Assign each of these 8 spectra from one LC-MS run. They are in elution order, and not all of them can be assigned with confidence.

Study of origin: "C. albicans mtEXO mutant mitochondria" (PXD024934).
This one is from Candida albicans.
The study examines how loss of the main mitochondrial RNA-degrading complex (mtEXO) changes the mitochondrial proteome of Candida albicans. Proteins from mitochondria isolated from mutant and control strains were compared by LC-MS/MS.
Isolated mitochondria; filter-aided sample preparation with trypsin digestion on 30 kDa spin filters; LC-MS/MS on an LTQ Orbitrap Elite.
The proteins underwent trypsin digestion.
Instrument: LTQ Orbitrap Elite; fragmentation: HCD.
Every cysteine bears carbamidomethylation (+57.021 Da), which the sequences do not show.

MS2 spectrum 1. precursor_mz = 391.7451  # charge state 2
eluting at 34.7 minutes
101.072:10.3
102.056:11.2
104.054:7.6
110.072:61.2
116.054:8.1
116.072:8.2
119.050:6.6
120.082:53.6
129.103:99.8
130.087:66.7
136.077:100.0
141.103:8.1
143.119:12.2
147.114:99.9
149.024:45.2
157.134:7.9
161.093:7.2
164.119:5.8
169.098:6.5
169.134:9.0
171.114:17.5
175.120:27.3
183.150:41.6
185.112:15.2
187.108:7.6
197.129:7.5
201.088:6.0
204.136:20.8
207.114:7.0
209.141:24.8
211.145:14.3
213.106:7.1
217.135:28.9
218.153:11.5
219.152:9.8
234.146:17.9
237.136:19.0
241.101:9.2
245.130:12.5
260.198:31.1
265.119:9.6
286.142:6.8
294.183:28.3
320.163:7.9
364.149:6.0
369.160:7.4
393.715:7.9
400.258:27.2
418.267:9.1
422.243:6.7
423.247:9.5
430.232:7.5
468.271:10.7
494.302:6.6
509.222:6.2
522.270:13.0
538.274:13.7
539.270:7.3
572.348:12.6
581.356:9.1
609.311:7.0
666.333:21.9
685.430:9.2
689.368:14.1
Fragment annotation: y1-H2O at 129.103, y1-NH3 at 130.087, y1 at 147.114, a2 at 183.150, y2-NH3 at 187.108, y2 at 204.136, b2 at 211.145, y4 at 400.258, y6 at 572.348, y7 at 685.430
Peptide call: PLATPVGK
Confidence in the match: 0.98

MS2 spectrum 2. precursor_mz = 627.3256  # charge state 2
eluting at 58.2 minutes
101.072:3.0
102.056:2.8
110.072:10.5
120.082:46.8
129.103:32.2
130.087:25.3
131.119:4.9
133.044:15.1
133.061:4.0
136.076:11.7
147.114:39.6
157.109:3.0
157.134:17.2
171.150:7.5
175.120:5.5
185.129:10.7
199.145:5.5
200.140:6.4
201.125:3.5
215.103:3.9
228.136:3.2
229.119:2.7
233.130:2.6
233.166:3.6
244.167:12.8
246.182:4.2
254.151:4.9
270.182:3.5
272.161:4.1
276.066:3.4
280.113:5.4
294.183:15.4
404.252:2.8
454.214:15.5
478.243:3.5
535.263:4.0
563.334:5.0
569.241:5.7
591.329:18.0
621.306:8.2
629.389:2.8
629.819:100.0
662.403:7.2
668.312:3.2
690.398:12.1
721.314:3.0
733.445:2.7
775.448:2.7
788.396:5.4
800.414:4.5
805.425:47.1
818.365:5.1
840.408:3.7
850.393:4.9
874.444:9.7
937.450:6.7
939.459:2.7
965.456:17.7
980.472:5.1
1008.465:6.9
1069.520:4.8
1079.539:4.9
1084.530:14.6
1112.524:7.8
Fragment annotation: Q immonium at 101.072, y1-H2O at 129.103, y1-NH3 at 130.087, y1 at 147.114, a2 at 157.134, b2 at 185.129, y2 at 246.182, y4 at 404.252, y10 2+ at 535.263, y8 at 840.408, b8 at 850.393, a10 at 980.472, b10 at 1008.465, y10 at 1069.520
Peptide call: ALTQADIDSAVK plus a sodium ion in place of a proton (+21.982 Da), site not determined
Confidence in the match: 0.35

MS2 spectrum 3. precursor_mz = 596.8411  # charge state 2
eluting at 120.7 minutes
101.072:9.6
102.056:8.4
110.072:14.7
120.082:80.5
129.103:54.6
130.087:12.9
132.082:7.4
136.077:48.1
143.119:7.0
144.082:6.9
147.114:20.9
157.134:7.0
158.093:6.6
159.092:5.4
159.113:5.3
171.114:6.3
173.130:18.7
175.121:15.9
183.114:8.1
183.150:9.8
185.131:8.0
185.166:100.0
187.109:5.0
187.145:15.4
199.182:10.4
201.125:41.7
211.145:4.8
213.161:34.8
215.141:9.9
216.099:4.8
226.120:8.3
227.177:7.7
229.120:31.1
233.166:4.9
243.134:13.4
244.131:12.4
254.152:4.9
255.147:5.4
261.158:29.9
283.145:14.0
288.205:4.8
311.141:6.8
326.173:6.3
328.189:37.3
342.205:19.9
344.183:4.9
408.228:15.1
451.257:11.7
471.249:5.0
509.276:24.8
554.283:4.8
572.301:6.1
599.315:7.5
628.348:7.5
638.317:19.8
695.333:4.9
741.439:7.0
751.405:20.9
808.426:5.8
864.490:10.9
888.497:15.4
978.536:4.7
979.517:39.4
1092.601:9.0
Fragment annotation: E immonium at 102.056, F immonium at 120.082, y1-H2O at 129.103, y1-NH3 at 130.087, y1 at 147.114, a2 at 185.166, int. LL-CO at 199.182, int. LD-CO at 201.125, b2 at 213.161, int. LE-CO at 215.141, int. LL at 227.177, int. LD at 229.120, int. LE at 243.134, y2-NH3 at 244.131, y2 at 261.158, int. LET-H2O at 326.173, b3 at 328.189, int. LDL at 342.205, int. LET at 344.183, y3 at 408.228, int. DLLE at 471.249, y4 at 509.276, y5 at 638.317, y6 at 751.405, y7 at 864.490, y8 at 979.517, y9 at 1092.601
Peptide call: VLDLLETFNK picked at isotope +1
Confidence in the match: 0.99

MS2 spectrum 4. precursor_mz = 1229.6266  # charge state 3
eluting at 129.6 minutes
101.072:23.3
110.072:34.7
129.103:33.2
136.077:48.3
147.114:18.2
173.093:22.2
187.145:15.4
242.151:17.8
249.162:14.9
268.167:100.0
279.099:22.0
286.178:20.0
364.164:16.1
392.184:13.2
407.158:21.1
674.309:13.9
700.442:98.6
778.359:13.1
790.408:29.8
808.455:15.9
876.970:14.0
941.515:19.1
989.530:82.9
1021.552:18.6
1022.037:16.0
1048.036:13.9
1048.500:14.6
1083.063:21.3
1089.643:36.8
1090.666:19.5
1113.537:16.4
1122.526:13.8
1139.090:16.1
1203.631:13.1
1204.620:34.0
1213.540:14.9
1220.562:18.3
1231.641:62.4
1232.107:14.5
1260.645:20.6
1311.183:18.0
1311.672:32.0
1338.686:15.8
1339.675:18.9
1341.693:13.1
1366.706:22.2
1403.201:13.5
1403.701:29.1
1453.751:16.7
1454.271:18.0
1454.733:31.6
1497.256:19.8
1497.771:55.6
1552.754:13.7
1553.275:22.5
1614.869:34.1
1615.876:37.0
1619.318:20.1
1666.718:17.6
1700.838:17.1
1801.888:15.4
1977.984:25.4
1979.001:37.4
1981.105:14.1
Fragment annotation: Q immonium at 101.072, H immonium at 110.072, y1-H2O at 129.103, Y immonium at 136.077, y1 at 147.114, b2 at 173.093, b3-H2O at 268.167, int. YD at 279.099, b3 at 286.178, int. PEH at 364.164, int. IYD at 392.184, int. YDQ at 407.158, b6-H2O at 674.309, y6 at 700.442, y14 2+ at 808.455, y15 2+ at 876.970, y19 2+ at 1083.063, b23-H2O 2+ at 1232.107, y22 2+ at 1260.645, y23 2+ at 1311.183, y24-NH3 2+ at 1366.706, y25 2+ at 1403.701, y27 2+ at 1497.771, y28-NH3 2+ at 1553.275, y14 at 1615.876, y29 2+ at 1619.318, y30 2+ at 1700.838, y17 at 1979.001
Peptide call: ATIYDQSTGQTIELADPEHPELADFKN(+0.98)PPFVLK picked at isotope +1
Confidence in the match: 0.85

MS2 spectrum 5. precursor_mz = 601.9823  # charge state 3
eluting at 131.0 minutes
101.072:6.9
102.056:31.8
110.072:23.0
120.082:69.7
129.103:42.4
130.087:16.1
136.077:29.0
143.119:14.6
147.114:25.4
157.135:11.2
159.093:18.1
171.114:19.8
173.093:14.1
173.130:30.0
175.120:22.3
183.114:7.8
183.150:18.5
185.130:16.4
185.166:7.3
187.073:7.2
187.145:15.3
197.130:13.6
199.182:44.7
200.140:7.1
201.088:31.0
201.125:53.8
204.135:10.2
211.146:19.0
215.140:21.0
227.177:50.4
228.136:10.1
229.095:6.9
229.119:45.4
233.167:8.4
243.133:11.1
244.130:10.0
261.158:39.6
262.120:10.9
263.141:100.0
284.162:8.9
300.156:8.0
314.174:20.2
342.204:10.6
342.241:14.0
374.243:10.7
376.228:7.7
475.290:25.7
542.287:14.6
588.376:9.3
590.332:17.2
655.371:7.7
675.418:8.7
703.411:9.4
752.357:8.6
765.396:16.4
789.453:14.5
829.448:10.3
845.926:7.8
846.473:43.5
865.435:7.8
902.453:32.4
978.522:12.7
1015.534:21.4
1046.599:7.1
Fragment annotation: E immonium at 102.056, H immonium at 110.072, F immonium at 120.082, a2 at 143.119, b2 at 171.114, y1 at 175.120, y4-NH3 2+ at 244.130, b3 at 300.156, y6 at 765.396, y7 at 902.453, y8 at 1015.534
Peptide call: IGEFNNIIHNFESIR picked at isotope +1
Confidence in the match: 0.80

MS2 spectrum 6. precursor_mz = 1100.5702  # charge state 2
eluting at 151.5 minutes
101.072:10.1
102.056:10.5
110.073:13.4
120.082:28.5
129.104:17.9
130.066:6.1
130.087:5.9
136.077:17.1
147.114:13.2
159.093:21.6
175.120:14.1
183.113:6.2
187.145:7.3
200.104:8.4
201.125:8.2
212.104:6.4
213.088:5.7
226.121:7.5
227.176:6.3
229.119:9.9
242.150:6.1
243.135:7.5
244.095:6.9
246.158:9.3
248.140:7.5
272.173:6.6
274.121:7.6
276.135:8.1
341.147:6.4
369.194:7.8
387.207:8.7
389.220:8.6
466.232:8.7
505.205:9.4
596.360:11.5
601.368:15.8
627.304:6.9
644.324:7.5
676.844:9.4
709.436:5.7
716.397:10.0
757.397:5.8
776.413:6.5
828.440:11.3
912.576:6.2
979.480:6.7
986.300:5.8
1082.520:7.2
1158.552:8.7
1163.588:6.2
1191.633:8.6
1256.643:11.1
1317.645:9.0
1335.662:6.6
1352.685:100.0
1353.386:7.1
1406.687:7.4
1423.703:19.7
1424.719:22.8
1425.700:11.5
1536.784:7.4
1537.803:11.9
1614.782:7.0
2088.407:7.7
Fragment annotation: a1 at 101.072, E immonium at 102.056, F immonium at 120.082, W immonium at 159.093, y1 at 175.120, int. LS-H2O at 183.113, int. LS at 201.125, int. LI at 227.176, int. DL at 229.119, int. IE at 243.135, y2 at 246.158, a2 at 248.140, int. SW at 274.121, b2 at 276.135, int. LSW-H2O at 369.194, int. LSW at 387.207, b3 at 389.220, y5 at 601.368, b5-H2O at 644.324, y12 2+ at 676.844, y6 at 716.397, b6-H2O at 757.397, b7-H2O at 828.440, y10 at 1158.552, y12-NH3 at 1335.662, y12 at 1352.685, y13-NH3 at 1406.687, y13 at 1423.703, y14 at 1536.784
Peptide call: QFLSWLAPPPTEDDLIEAR picked at isotope +2
Confidence in the match: 0.99

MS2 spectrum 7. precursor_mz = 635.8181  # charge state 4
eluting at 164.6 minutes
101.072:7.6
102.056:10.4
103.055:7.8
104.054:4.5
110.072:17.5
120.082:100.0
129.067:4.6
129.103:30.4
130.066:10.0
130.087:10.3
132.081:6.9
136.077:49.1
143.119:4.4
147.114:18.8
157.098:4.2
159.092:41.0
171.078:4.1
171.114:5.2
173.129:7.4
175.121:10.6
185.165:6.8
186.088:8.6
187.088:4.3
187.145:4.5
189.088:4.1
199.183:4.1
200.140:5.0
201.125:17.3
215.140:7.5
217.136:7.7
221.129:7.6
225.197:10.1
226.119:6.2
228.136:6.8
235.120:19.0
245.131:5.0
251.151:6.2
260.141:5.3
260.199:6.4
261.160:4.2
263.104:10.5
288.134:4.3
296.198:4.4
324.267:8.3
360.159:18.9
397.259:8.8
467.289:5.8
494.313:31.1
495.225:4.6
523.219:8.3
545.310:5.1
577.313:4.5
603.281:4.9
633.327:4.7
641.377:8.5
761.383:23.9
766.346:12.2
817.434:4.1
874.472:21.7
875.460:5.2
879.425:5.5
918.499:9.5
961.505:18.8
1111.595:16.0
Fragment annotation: E immonium at 102.056, H immonium at 110.072, F immonium at 120.082, y1-H2O at 129.103, y1-NH3 at 130.087, Y immonium at 136.077, y1 at 147.114, W immonium at 159.092, int. PF-CO at 217.136, b2-H2O at 226.119, int. PH at 235.120, int. PF at 245.131, int. HL at 251.151, int. TW-CO at 260.141, y2 at 260.199, int. IF at 261.160, int. FD at 263.104, int. TW at 288.134, int. PFD at 360.159, y3 at 397.259, y4 at 494.313, int. PFDY at 523.219, b5 at 603.281, y5 at 641.377, b6 at 766.346, b7 at 879.425, y10 at 1111.595
Peptide call: DKPFDYIFDTWGGNELFPHLK picked at isotope +1
Confidence in the match: 0.90

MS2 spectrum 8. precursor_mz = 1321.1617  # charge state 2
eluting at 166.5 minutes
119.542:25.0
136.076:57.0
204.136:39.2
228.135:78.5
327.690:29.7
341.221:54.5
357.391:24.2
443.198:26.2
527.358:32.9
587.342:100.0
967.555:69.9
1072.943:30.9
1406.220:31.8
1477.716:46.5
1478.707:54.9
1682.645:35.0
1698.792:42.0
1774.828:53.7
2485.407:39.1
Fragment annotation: Y immonium at 136.076, b2 at 228.135, b3 at 341.221, y5 at 587.342, y12 at 1477.716, y12 M+1 at 1478.707
Peptide call: LNLYSELIDTPDLYWSEPTLEK picked at isotope +2
Confidence in the match: 0.60